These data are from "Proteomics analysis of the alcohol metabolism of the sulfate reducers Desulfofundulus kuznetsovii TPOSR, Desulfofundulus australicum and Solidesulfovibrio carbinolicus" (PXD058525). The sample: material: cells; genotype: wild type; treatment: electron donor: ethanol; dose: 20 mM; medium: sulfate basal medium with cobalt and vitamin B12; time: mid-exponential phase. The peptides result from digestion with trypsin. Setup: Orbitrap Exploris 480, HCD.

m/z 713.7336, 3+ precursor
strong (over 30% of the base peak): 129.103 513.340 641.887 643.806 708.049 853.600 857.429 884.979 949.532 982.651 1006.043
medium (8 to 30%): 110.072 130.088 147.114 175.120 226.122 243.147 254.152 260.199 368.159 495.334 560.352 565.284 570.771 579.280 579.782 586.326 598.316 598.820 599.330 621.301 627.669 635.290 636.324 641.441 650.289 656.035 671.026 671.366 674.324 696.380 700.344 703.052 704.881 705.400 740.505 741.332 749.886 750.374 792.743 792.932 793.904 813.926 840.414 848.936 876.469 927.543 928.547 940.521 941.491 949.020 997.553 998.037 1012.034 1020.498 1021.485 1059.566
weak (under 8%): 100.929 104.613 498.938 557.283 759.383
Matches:
1. KNKGQWDYHEIVKPGVLK | 0.99
Monoisotopic mass: 2138.1637 Da
Precursor error: +7.2 ppm
Matched intensity: 63%
Bond coverage: 12 of 17
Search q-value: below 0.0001
Measured neutral mass: 2138.179 Da
Order taken from the database: G4-D7, P14-V16
Peak identities:
H immonium: 110.072
y1-H2O: 129.103
y1-NH3: 130.088
y1: 147.114
b2-NH3: 226.122
b2: 243.147
internal PGV: 254.152
y2: 260.199
y5: 513.340
y10^2+: 560.352
b9-NH3^2+: 570.771
b9^2+: 579.280
b9^2+ 13C: 579.782
b10-NH3^2+: 635.290
y6: 641.441
y11^2+: 641.887
b10^2+: 643.806
b11^2+: 700.344
p-NH3^3+: 708.049
y7: 740.505
b12^2+: 749.886
b13^2+: 813.926
b7-NH3: 840.414
y8: 853.600
b7: 857.429
y15-NH3^2+: 876.469
y15^2+: 884.979
y16-NH3^2+: 940.521
y16^2+: 949.020
y9: 982.651
y17-NH3^2+: 997.553
y17^2+: 1006.043
b8: 1020.498